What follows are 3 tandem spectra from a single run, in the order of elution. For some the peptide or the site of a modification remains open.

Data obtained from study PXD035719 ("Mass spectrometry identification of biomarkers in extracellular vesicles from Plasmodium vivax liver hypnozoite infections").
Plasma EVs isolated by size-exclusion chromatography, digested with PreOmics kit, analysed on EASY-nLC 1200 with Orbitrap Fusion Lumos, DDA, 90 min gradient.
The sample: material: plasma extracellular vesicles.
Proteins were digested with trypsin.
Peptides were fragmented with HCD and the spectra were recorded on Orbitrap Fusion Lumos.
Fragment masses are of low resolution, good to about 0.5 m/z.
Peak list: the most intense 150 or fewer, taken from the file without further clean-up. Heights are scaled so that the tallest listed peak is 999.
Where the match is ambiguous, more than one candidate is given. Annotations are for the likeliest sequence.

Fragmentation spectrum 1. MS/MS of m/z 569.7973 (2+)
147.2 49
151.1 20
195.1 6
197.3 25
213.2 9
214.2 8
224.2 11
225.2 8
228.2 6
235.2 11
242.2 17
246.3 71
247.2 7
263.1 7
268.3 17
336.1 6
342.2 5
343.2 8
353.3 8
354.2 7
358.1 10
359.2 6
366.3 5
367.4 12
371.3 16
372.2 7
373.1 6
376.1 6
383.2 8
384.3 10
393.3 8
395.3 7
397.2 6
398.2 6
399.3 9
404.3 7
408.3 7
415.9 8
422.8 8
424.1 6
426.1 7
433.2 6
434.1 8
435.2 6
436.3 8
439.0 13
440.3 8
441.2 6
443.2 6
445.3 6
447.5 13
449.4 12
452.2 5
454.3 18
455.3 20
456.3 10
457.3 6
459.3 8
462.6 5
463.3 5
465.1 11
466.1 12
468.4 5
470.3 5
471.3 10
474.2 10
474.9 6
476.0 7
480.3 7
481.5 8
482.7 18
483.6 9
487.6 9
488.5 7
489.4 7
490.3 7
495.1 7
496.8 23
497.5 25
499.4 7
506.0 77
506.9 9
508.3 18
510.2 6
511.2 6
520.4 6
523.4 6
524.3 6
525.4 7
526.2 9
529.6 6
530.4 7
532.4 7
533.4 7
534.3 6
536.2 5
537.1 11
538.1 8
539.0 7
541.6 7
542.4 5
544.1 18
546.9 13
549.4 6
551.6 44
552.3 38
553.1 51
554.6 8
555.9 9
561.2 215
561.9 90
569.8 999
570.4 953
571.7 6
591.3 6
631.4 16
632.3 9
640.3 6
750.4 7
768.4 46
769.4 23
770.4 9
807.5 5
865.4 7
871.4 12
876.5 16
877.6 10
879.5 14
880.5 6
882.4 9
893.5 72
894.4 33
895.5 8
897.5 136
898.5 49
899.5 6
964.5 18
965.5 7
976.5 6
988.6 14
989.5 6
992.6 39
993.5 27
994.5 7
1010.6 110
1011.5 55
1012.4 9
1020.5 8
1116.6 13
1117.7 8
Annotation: y1+ 147.2, b2-H2O+ 224.2, y2-H2O+ 228.2, b2+ 242.2, y2+ 246.3, a3+ 343.2, b3-H2O+ 353.3, b3+ 371.3, y3+ 397.2, b4-H2O+ 490.3, y8++ 506.0, b4+ 508.3, p-H2O++ 561.2, y5+ 631.4, y5+ iso1 632.3, y6+ 768.4, y6+ iso1 769.4, y7-H2O+ 879.5, y7-H2O+ iso1 880.5, b7+ 893.5, b7+ iso1 894.4, y7+ 897.5, y7+ iso1 898.5, a8+ 964.5, b8+ 992.6, y8+ 1010.6, y8+ iso1 1011.5
Putative IDs:
* KIEHSFEVK + a sodium ion in place of a proton (+21.982 Da) (site open)	0.90

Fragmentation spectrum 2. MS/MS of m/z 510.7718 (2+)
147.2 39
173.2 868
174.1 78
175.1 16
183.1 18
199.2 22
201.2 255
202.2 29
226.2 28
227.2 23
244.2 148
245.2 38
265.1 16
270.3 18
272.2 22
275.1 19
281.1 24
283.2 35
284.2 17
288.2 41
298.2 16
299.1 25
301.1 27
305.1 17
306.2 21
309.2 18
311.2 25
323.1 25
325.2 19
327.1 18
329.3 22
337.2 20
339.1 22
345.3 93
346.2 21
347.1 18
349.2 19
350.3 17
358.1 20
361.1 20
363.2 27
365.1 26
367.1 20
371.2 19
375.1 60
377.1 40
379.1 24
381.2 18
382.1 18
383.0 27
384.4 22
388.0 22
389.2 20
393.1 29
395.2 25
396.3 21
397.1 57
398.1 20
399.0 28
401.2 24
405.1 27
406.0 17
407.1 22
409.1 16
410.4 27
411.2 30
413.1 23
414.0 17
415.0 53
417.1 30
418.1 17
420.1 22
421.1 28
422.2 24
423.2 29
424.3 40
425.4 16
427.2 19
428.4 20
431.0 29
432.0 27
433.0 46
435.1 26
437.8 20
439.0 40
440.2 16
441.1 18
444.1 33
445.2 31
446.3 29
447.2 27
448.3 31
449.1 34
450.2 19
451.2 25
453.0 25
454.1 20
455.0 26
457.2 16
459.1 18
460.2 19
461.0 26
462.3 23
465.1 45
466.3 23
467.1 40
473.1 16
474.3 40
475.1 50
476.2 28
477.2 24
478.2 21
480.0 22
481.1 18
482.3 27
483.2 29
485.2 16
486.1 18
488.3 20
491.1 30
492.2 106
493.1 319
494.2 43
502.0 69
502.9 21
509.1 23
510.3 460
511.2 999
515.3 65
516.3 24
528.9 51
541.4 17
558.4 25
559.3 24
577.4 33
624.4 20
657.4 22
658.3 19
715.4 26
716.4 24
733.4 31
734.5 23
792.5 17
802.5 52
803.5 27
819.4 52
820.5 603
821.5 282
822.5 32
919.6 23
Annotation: y1+ 147.2, a2+ 173.2, b2-H2O+ 183.1, b2+ 201.2, y2+ 244.2, b3+ 288.2, y3+ 345.3, p-H2O++ 502.0, y5+ 515.3, y5+ iso1 516.3, b5+ 577.4, y6-H2O+ 715.4, y6+ 733.4, y7-H2O+ 802.5, y7+ 820.5, y7+ iso1 821.5
Putative IDs:
* TVSW[Dioxidation]AVTPK	0.90
Modifications: dioxidation on W4 | Formula: C46H73N11O15 | Mass error: +0.3 ppm | Share of listed intensity explained: 34% | Bond coverage: 7 of 8 | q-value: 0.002

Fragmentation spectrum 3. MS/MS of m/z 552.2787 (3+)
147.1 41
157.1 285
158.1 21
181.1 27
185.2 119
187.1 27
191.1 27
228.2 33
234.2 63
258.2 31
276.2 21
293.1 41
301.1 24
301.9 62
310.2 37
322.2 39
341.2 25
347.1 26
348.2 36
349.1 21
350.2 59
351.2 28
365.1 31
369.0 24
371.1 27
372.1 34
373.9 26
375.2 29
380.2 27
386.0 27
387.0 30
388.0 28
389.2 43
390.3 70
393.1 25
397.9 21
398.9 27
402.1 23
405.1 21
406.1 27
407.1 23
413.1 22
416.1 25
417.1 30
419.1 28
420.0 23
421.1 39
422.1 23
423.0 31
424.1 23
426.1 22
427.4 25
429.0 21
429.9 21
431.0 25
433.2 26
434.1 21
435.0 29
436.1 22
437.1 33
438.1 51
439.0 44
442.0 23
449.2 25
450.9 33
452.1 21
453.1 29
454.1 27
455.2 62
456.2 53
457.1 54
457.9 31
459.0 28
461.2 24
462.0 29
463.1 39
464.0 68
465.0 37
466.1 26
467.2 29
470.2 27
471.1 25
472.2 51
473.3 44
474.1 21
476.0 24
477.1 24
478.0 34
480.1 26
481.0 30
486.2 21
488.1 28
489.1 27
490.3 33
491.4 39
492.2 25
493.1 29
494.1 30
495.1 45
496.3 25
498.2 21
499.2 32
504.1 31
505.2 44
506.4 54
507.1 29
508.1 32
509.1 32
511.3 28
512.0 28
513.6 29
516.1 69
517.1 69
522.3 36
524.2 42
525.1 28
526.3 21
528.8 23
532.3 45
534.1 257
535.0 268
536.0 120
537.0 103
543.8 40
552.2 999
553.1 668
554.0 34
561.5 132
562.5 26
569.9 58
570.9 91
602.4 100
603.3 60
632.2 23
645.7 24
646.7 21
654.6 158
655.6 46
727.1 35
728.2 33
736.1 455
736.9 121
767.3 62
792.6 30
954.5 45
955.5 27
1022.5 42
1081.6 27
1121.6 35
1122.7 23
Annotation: no assignments
Putative IDs: not identified